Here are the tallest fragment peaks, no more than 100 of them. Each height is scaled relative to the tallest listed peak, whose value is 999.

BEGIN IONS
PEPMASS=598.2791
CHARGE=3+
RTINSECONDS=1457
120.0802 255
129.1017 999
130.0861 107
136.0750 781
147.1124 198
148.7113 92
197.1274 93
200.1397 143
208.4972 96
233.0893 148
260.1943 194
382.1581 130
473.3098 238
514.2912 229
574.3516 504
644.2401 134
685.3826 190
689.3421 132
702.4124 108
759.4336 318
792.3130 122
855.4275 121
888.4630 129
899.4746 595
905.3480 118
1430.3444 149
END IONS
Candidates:
1. YNDHNFNEGQTGGVLK: very high
Calculated monoisotopic mass: 1791.8176 Da; Error: -1.2 ppm; Explained intensity: 68%; Protein match: ATP-dependent DNA helicase II subunit 2 (cku-80, Q21829); Protein positions: 322-337; Observed mass: 1791.815 Da; Order taken from the database: Y1-N5, F6-N7, G12-V14
Fragment ions:
* 120.0802 = imm(F)
* 129.1017 = y1-H2O
* 130.0861 = y1-NH3
* 136.0750 = imm(Y)
* 147.1124 = y1
* 260.1943 = y2
* 473.3098 = y5
* 574.3516 = y6
* 644.2401 = b5
* 685.3826 = y7-NH3
* 702.4124 = y7
* 759.4336 = y8
* 888.4630 = y9
* 905.3480 = b7

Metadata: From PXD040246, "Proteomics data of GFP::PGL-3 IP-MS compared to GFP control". Organism: Caenorhabditis elegans. Sample conditions: material: embryos; treatment: heat stress (26 °C); extract: GFP-Trap immunoprecipitation. Digestion was done with trypsin. Acquisition details: instrument Orbitrap Exploris 480, fragmentation HCD.